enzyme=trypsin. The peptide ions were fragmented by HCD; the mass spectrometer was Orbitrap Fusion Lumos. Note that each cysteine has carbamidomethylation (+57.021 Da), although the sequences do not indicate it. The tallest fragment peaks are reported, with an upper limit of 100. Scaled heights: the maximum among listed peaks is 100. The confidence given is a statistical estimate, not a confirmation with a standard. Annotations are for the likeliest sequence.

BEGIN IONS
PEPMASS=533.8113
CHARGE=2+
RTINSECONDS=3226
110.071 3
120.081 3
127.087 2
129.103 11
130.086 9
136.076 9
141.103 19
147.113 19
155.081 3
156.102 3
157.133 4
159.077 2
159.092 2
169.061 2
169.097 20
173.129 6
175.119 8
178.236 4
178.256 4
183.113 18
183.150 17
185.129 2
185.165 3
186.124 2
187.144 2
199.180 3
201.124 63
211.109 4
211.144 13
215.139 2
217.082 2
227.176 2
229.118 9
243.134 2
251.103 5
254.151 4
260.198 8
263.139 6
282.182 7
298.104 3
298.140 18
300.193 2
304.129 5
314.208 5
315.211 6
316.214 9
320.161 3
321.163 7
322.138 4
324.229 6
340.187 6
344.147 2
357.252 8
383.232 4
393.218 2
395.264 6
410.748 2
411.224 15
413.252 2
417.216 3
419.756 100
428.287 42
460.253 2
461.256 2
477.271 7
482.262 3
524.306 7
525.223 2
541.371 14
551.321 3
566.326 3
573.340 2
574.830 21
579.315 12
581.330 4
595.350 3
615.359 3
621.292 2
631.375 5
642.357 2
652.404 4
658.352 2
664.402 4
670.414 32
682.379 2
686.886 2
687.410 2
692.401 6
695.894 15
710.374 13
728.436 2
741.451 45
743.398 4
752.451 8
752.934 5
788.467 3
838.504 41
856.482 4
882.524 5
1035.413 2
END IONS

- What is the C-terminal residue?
  Lysine, K.

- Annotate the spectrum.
  129.103  y_1-H2O
130.086  y_1-NH3
141.103  internal PA-CO
147.113  y_1
157.133  internal AL-CO
169.097  internal PA
183.150  internal LP-CO
185.129  internal AL
201.124  a_2
211.109  b_2-H2O
211.144  internal LP
215.139  internal EL-CO
229.118  b_2
243.134  internal EL
260.198  y_2
282.182  internal LPA
298.140  internal PAE
314.208  y_3-NH3
340.187  internal ELP
395.264  internal LPAL
410.748  y_8-H2O++
411.224  internal PAEL
419.756  y_8++
428.287  y_4
541.371  y_5
579.315  internal PAELPA
652.404  y_6-H2O
670.414  y_6
741.451  y_7
838.504  y_8

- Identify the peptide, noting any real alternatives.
  EVPAELPALK
Est. probability: 0.99

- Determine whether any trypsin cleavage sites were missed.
  None present.

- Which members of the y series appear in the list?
  y1, y2, y4, y5, y6, y7 and y8.